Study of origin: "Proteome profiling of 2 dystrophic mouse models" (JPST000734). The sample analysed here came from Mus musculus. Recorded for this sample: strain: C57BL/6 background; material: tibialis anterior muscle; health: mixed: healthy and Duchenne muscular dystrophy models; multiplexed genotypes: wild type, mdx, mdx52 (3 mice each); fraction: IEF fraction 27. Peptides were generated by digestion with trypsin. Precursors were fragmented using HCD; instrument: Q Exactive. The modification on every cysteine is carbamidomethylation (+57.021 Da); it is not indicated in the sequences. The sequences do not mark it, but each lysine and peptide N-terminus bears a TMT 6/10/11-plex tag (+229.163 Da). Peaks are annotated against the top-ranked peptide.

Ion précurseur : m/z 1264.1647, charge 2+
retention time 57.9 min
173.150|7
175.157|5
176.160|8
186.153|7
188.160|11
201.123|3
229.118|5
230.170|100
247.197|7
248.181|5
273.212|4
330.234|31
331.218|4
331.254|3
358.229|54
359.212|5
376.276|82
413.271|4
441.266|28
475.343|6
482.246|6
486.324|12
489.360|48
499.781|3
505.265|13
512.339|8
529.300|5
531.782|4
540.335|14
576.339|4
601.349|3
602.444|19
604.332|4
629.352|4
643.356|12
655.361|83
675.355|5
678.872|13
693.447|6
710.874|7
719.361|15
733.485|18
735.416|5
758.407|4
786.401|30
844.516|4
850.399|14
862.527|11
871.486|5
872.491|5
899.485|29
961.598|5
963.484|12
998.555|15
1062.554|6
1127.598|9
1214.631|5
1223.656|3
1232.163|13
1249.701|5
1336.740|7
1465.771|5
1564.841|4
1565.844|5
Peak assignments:
- cleaved tag, 230.17
- b4-64, 655.36
- y1, 376.28
- b1, 358.23
- y2, 489.36
- a1, 330.23
- b5-64, 786.40
- b6-64, 899.49
- b2-64, 441.27
- y3, 602.44
- y4, 733.49
- b4, 719.36
- b7-64, 998.56
- b5, 850.40
- b3-64, 540.34
- precursor-64^2+, 1232.16
- b2, 505.27
- b6, 963.48
- y5, 862.53
- b8-64, 1127.60
- y10, 1336.74
- b7, 1062.55
- y11, 1465.77
- y9, 1249.70
- y6, 961.60
- int VE, 229.12
- b9-64, 1214.63
- y12 13C, 1565.84
- b3, 604.33
- y12, 1564.84
- y5-18, 844.52
- a3, 576.34
- int VE-28, 201.12
Putative IDs:
* QM(ox)VDMLVESSSNVEMILK: firm
Modifications: oxidation on M2
Formula: C102[13C]8H189N23[15N]2O35S3
Calculated mass: 2526.3149 Da
Precursor error: -0.0 ppm
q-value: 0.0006
Source protein: Ryanodine receptor 1 (Ryr1, E9PZQ0)
Location: 4046-4063
Protein's organism: Mus musculus
Neutral mass: 2526.315 Da
Residues whose order the peaks leave open: S10-N12